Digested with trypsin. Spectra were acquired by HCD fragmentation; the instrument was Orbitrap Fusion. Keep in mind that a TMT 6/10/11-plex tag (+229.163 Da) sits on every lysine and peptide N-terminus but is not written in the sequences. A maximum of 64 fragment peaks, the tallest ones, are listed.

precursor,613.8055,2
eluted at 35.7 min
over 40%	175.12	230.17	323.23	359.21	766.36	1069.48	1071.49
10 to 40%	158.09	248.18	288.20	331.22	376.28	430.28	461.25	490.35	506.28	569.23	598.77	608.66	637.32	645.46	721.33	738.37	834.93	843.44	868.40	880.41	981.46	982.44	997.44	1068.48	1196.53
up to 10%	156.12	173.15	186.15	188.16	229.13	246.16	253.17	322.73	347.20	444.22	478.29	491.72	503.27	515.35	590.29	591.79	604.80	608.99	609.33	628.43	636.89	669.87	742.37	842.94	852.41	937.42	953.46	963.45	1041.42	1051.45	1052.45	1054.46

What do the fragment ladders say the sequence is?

The precursor sits at m/z 613.8055 with charge 2+, so the neutral mass is 1225.596 Da.

For the y series, read from the C-terminus and start from water plus a proton (19.018):
y1 175.12: +156.10 = R
y2 246.16: +71.04 = A
y3 347.20: +101.04 = T
y4 461.25: +114.05 = N
y5 590.29: +129.04 = E
y6 721.33: +131.04 = M
y7 868.40: +147.07 = F
From the last y ion up to MH+: 358.20 = E with the terminal +229.16

b ladder from the N-terminus, baseline proton = 1.007:
b1 359.21: +358.20 = E with the terminal +229.16
b2 506.28: +147.07 = F
b3 637.32: +131.04 = M
b4 766.36: +129.04 = E
b5 880.41: +114.05 = N
b6 981.46: +101.05 = T
Last b ion to MH+ minus water: 227.13 = possibly A + R, or L/I + N, or Q + V

Peptide match EFMENTAR; calc. mass 1225.596 Da.

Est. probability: 0.99
Explained peaks:
- y1-NH3, 158.09
- y1, 175.12
- y2-NH3, 229.13
- whole tag, 230.17
- y2, 246.16
- a1, 331.22
- y3, 347.20
- b1, 359.21
- y4-NH3, 444.22
- y4, 461.25
- a2, 478.29
- b2, 506.28
- y5, 590.29
- precursor-H2O^2, 604.80
- a3, 609.33
- b3, 637.32
- y6, 721.33
- a4, 738.37
- b4, 766.36
- a5, 852.41
- y7, 868.40
- b5, 880.41
- a6, 953.46
- b6-H2O, 963.45
- b6, 981.46